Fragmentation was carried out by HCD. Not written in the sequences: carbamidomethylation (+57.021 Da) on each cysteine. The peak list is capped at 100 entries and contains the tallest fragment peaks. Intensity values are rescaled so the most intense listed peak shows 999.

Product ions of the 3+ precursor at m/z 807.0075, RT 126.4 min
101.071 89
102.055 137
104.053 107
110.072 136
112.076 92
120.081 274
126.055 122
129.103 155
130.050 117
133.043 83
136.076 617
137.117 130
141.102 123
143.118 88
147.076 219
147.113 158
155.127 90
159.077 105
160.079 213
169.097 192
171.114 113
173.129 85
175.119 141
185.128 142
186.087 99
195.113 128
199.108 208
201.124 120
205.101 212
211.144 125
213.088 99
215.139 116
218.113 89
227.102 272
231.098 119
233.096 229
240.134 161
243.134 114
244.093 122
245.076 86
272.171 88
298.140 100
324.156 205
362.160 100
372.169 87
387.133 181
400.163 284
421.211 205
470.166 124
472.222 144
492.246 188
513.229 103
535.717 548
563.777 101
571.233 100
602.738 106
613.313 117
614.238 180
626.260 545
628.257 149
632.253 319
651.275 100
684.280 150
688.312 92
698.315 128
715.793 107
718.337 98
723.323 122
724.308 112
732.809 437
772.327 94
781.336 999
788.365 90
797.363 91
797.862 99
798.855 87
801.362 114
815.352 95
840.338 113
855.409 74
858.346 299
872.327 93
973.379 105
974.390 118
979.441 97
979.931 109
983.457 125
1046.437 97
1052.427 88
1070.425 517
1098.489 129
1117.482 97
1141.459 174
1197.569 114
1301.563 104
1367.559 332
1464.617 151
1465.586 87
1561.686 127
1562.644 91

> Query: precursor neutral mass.
2418.001 Da, calculated as (m/z − 1.00728) × 3.

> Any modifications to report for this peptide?
No modifications to list.

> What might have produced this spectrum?
MTPAACPEPPPEAPTEDDHDEL [99%]

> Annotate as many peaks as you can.
513.229 y4 | 628.257 y5 | 872.327 y7 | 973.379 y8 | 1070.425 y9 | 535.717 y9(2+) | 1141.459 y10 | 571.233 y10(2+) | 1367.559 y12 | 684.280 y12(2+) | 1464.617 y13 | 732.809 y13(2+) | 781.336 y14(2+) | 974.390 y17(2+) | 233.096 b2 | 472.222 b5 | 632.253 b6 | 858.346 b8 | 243.134 y2-H2O | 1052.427 y9-H2O | 772.327 y14-H2O(2+) | 614.238 b6-H2O | 840.338 b8-H2O | 205.101 a2 | 240.134 internal PAA | 298.140 internal PEA | 324.156 internal PEP | 387.133 internal CPE | 400.163 internal PAAC | 492.246 internal PPPEA | 626.260 internal PAACPE | 102.055 Imm-E | 104.053 Imm-M | 110.072 Imm-H | 133.043 Imm-C(cam)